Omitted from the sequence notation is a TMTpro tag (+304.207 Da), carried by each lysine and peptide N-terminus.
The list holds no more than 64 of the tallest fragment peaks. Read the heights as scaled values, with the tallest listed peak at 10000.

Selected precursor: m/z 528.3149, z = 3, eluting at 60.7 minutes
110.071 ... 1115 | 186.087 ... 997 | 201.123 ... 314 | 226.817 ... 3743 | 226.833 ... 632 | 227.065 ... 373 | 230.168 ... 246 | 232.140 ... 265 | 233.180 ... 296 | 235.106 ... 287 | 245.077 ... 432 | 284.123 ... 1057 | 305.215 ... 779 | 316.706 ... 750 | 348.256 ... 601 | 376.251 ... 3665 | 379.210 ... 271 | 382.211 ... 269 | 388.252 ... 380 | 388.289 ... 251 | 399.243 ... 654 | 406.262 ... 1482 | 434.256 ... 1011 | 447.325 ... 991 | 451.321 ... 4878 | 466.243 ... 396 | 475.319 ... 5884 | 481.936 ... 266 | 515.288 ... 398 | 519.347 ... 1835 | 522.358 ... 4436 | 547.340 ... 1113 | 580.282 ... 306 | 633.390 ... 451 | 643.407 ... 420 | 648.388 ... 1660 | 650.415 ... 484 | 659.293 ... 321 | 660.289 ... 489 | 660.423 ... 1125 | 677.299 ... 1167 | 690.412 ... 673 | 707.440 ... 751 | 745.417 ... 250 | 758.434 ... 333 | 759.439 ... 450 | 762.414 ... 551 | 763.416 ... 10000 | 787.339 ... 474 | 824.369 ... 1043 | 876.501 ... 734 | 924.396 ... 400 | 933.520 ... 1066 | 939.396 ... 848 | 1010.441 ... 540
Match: TLEDLGQAK - 99%
Monoisotopic mass: 1581.9223 Da
Mass error: +0.3 ppm
Bonds covered: 8 of 8
Precursor neutral mass: 1581.923 Da
Termini: one end was not made by the enzyme
Residues the ladder does not order: none
Ions assigned:
m/z 763.416: b4
m/z 451.321: y1
m/z 522.358: y2
m/z 519.347: b2
m/z 648.388: b3
m/z 406.262: b1
m/z 933.520: b6
m/z 186.087: internal GQ
m/z 305.215: whole tag
m/z 707.440: y4
m/z 876.501: b5
m/z 690.412: y4-NH3
m/z 650.415: y3
m/z 633.390: y3-NH3
m/z 245.077: internal ED
m/z 227.065: internal ED-H2O

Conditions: The proteins underwent trypsin digestion. The measurements were made on Orbitrap Fusion Lumos.